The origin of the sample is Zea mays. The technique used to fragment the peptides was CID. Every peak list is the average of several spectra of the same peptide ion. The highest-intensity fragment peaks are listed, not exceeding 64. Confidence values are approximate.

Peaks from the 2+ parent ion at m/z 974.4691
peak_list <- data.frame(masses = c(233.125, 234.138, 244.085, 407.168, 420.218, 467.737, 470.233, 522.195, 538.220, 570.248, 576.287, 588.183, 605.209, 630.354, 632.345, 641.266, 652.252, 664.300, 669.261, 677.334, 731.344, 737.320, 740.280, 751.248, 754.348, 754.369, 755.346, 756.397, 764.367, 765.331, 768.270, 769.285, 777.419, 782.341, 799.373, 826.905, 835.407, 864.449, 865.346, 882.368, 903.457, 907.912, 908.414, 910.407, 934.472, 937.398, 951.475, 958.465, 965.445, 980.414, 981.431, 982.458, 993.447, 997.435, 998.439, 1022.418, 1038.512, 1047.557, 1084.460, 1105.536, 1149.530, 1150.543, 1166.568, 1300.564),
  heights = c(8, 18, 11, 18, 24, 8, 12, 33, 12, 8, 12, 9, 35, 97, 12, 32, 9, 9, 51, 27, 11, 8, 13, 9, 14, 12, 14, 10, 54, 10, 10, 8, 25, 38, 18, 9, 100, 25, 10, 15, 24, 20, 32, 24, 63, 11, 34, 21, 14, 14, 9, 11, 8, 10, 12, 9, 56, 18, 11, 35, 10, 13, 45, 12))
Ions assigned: 234.138 (y2), 420.218 (y3), 630.354 (y5), 777.419 (y6), 864.449 (y7), 951.475 (y8), 1038.512 (y9), 1166.568 (y10), 835.407 (y14 2+), 407.168 (b3), 522.195 (b4), 669.261 (b5), 782.341 (b6), 910.407 (b7), 997.435 (b8), 1084.460 (b9), 467.737 (y8-NH3 2+), 1149.530 (y10-NH3), 980.414 (b8-NH3), 1300.564 (b11-H2O), 641.266 (a5), 754.348 (a6), 965.445 (prec-H2O 2+), 244.085 (int(QD)), 538.220 (int(FQDF)), 981.431 (b8-NH3 M+1), 998.439 (b8 M+1), 1150.543 (y10-NH3 M+1)
Possible peptides:
  MFQDFLQSSSFPLWSK | high
Formula: C92H130N20O25S
Theoretical neutral mass: 1946.9237 Da
Backbone bonds with an ion: 12 of 15
Residues the ladder does not order: M1-F2, P12-L13, S15-K16